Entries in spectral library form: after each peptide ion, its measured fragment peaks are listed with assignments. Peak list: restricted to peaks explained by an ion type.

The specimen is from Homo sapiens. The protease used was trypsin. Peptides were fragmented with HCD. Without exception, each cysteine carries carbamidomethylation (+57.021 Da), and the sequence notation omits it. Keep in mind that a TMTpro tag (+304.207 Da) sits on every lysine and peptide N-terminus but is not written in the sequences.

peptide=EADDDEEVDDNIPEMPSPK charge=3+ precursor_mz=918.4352
1. mz 157.097; rel 6; label internal PS-CO
2. mz 185.092; rel 8; label internal PS
3. mz 199.107; rel 20; label internal PE-CO
4. mz 215.102; rel 5; label internal VD
5. mz 227.102; rel 69; label internal PE
6. mz 230.077; rel 4; label internal DN
7. mz 231.061; rel 9; label internal DD
8. mz 245.076; rel 6; label internal DE
9. mz 259.092; rel 6; label internal EE
10. mz 274.690; rel 16; label y2 2+
11. mz 305.215; rel 8; label whole tag
12. mz 330.128; rel 5; label internal VDD
13. mz 345.104; rel 7; label internal DDN
14. mz 358.142; rel 17; label internal PEM
15. mz 366.733; rel 6; label y4 2+
16. mz 432.252; rel 5; label y5 2+
17. mz 434.257; rel 14; label b1
18. mz 444.172; rel 4; label internal VDDN
19. mz 451.320; rel 16; label y1
20. mz 505.295; rel 9; label b2
21. mz 545.298; rel 5; label y7 2+
22. mz 548.372; rel 100; label y2
23. mz 620.321; rel 18; label b3
24. mz 635.404; rel 28; label y3
25. mz 714.447; rel 4; label y4-H2O
26. mz 732.457; rel 97; label y4
27. mz 735.347; rel 24; label b4
28. mz 850.374; rel 45; label b5
29. mz 863.497; rel 13; label y5
30. mz 951.418; rel 5; label a6
31. mz 979.416; rel 38; label b6
32. mz 1080.464; rel 6; label a7
33. mz 1089.591; rel 35; label y7
34. mz 1090.447; rel 6; label b7-H2O
35. mz 1108.458; rel 62; label b7
36. mz 1207.519; rel 14; label b8
37. mz 1322.552; rel 6; label b9
38. mz 1437.581; rel 9; label b10
39. mz 1438.581; rel 9; label b10 iso1
40. mz 1551.622; rel 11; label b11
41. mz 1552.625; rel 15; label b11 iso1
Confidence: firm

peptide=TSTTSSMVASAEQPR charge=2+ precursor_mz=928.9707
1. mz 158.092; rel 19; label y1-NH3
2. mz 175.119; rel 33; label y1
3. mz 255.145; rel 91; label y2-NH3
4. mz 272.171; rel 81; label y2
5. mz 305.215; rel 30; label whole tag
6. mz 378.267; rel 17; label a1
7. mz 383.203; rel 15; label y3-NH3
8. mz 400.230; rel 100; label y3
9. mz 406.263; rel 77; label b1
10. mz 493.295; rel 33; label b2
11. mz 529.270; rel 16; label y4
12. mz 566.346; rel 15; label a3
13. mz 594.340; rel 34; label b3
14. mz 600.307; rel 19; label y5
15. mz 687.338; rel 32; label y6
16. mz 695.393; rel 33; label b4
17. mz 758.377; rel 61; label y7
18. mz 782.422; rel 27; label b5
19. mz 851.443; rel 35; label b6-H2O
20. mz 857.448; rel 43; label y8
21. mz 869.454; rel 58; label b6
22. mz 919.967; rel 38; label precursor-H2O 2+
23. mz 982.483; rel 22; label b7-H2O
24. mz 988.487; rel 34; label y9
25. mz 1000.492; rel 72; label b7
26. mz 1075.512; rel 41; label y10
27. mz 1099.562; rel 55; label b8
28. mz 1162.548; rel 68; label y11
29. mz 1170.598; rel 33; label b9
30. mz 1263.599; rel 61; label y12
31. mz 1364.643; rel 38; label y13
32. mz 1451.674; rel 95; label y14
33. mz 1457.711; rel 23; label b12
Confidence: firm

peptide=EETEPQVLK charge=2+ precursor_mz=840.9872
1. mz 226.118; rel 14; label internal PQ
2. mz 305.215; rel 15; label whole tag
3. mz 325.187; rel 14; label internal PQV
4. mz 406.263; rel 6; label a1
5. mz 434.258; rel 27; label b1
6. mz 438.271; rel 5; label internal PQVL
7. mz 451.321; rel 57; label y1
8. mz 535.305; rel 6; label a2
9. mz 563.300; rel 28; label b2
10. mz 564.404; rel 44; label y2
11. mz 636.353; rel 6; label a3
12. mz 646.339; rel 5; label b3-H2O
13. mz 663.473; rel 23; label y3
14. mz 664.348; rel 28; label b3
15. mz 765.395; rel 25; label a4
16. mz 775.379; rel 11; label b4-H2O
17. mz 791.531; rel 5; label y4
18. mz 793.390; rel 100; label b4
19. mz 831.981; rel 6; label precursor-H2O 2+
20. mz 888.584; rel 93; label y5
21. mz 890.445; rel 7; label b5
22. mz 990.506; rel 9; label a6
23. mz 999.616; rel 4; label y6-H2O
24. mz 1017.627; rel 8; label y6
25. mz 1018.502; rel 36; label b6
26. mz 1089.574; rel 9; label a7
27. mz 1099.558; rel 3; label b7-H2O
28. mz 1117.568; rel 27; label b7
29. mz 1118.684; rel 6; label y7
30. mz 1230.653; rel 19; label b8
31. mz 1247.713; rel 6; label y8
Confidence: firm

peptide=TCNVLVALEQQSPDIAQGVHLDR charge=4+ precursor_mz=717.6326
1. mz 110.071; rel 4; label Imm-H
2. mz 157.133; rel 15; label internal AL-CO
3. mz 171.113; rel 6; label internal VA
4. mz 175.119; rel 24; label y1
5. mz 185.092; rel 5; label internal SP
6. mz 185.128; rel 10; label internal AL
7. mz 185.165; rel 7; label internal VL-CO
8. mz 198.087; rel 5; label internal QS-H2O
9. mz 213.087; rel 24; label internal PD
10. mz 213.160; rel 8; label internal VL
11. mz 215.139; rel 6; label internal LE-CO
12. mz 216.098; rel 5; label internal QS
13. mz 240.098; rel 27; label internal EQ-H2O
14. mz 243.134; rel 9; label internal LE
15. mz 257.124; rel 10; label internal QQ
16. mz 258.109; rel 9; label internal EQ
17. mz 284.197; rel 7; label internal LVA
18. mz 290.146; rel 9; label y2
19. mz 300.119; rel 13; label internal SPD
20. mz 326.171; rel 7; label internal PDI
21. mz 403.230; rel 11; label y3
22. mz 406.263; rel 17; label b1
23. mz 540.288; rel 28; label y4
24. mz 566.294; rel 19; label b2
25. mz 610.822; rel 15; label y11 2+
26. mz 639.359; rel 5; label y5
27. mz 652.347; rel 5; label a3
28. mz 654.338; rel 7; label y12 2+
29. mz 680.337; rel 95; label b3
30. mz 696.378; rel 34; label y6
31. mz 709.860; rel 5; label y13-NH3 2+
32. mz 751.411; rel 17; label a4
33. mz 773.390; rel 4; label y14-H2O 2+
34. mz 773.890; rel 7; label y14-NH3 2+
35. mz 779.405; rel 100; label b4
36. mz 807.412; rel 7; label y7-NH3
37. mz 824.436; rel 26; label y7
38. mz 892.490; rel 55; label b5
39. mz 895.474; rel 50; label y8
40. mz 991.556; rel 15; label b6
41. mz 1008.558; rel 24; label y9
42. mz 1062.595; rel 12; label b7
43. mz 1123.585; rel 10; label y10
44. mz 1220.637; rel 54; label y11
45. mz 1307.669; rel 23; label y12
46. mz 1418.707; rel 5; label y13-NH3
47. mz 1435.725; rel 6; label y13
Confidence: firm